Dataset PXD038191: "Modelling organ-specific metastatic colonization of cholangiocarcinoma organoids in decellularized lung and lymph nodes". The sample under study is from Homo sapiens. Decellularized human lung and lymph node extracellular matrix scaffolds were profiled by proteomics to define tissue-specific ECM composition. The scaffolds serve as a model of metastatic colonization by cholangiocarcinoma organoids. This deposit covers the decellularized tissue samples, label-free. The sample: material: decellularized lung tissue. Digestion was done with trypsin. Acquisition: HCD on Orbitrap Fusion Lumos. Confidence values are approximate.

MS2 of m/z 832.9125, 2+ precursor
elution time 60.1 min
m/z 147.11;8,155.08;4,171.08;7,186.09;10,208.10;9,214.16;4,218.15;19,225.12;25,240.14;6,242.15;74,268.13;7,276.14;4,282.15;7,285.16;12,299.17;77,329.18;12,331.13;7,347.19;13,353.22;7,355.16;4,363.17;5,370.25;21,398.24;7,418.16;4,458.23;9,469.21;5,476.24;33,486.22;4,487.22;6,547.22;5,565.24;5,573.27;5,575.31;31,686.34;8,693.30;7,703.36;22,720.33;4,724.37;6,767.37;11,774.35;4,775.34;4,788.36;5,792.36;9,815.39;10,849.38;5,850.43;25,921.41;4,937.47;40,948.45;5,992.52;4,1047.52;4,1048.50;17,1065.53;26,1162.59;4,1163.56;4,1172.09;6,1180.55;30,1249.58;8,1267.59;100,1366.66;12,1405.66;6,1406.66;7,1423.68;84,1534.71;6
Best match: LQGVSDQSFQVEEAK
Chance of being right: 99%
Close rivals: -
Mods: none
Precursor error: +3.1 ppm
Bonds covered: 13 of 14
Source protein: Laminin subunit gamma-2 (LAMC2, Q13753)
Position in protein: 858-872
Ion assignments: 147.11: y1 | 186.09: int. QG | 214.16: a2 | 218.15: y2 | 225.12: b2-NH3 | 242.15: b2 | 276.14: int. FQ | 282.15: b3-NH3 | 285.16: int. QGV | 299.17: b3 | 329.18: y3-H2O | 331.13: int. SDQ | 347.19: y3 | 363.17: int. QSF | 370.25: a4 | 398.24: b4 | 418.16: int. SDQS | 458.23: y4-H2O | 476.24: y4 | 486.22: int. QVEE | 575.31: y5 | 686.34: y6-NH3 | 703.36: y6 | 767.37: y14-H2O++ | 815.39: b8 | 850.43: y7 | 937.47: y8 | 1047.52: y9-H2O | 1048.50: y9-NH3 | 1065.53: y9 | 1180.55: y10 | 1249.58: y11-H2O | 1267.59: y11 | 1366.66: y12 | 1405.66: y13-H2O | 1406.66: y13-NH3 | 1423.68: y13 | 1534.71: y14-NH3